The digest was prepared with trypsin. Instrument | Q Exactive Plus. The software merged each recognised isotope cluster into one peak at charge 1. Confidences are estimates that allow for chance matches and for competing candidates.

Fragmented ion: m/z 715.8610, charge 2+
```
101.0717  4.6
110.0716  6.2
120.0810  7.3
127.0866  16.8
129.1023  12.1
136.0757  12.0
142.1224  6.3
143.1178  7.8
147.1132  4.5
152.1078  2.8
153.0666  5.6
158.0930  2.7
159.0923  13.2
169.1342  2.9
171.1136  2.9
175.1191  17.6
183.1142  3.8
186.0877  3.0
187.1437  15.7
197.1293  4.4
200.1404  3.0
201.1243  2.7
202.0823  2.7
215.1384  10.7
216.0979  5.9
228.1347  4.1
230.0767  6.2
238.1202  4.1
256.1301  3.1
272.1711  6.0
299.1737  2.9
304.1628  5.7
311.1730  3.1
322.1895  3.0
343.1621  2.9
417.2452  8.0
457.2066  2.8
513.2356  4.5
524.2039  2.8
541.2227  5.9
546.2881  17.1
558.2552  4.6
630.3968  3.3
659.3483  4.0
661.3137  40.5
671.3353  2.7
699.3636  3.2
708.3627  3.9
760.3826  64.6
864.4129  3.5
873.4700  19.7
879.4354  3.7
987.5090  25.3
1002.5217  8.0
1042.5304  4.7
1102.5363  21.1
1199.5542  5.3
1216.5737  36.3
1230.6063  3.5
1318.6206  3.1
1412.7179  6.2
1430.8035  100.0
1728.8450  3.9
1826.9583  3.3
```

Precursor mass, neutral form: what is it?
The calculation (m/z − 1.00728) × 2 returns 1429.707 Da.

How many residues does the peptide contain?
Residues: 12.

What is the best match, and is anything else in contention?
LTNDNLVDELER
Probability correct: 99%
Close rivals: none in contention

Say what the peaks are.
y6+	760.3826
y5+	661.3137
y10+	1216.5737
y8+	987.5090
y9+	1102.5363
y7+	873.4700
y1+	175.1191
y4+	546.2881
a2+	187.1437
b2+	215.1384
y3+	417.2452
internal-ND	230.0767
b5-NH3+	541.2227
internal-TN	216.0979
y2+	304.1628
y10-NH3+	1199.5542
b5+	558.2552
b2-H2O+	197.1293
internal-NL	228.1347
b3-H2O+	311.1730
internal-NL-CO	200.1404
internal-DNL	343.1621
internal-NDNL	457.2066
internal-ND-CO	202.0823
y1-NH3+	158.0930
b6+	671.3353

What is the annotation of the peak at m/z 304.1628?
What appears at m/z 304.1628 is y2+, namely the last 2 residues (ER), charge 1+.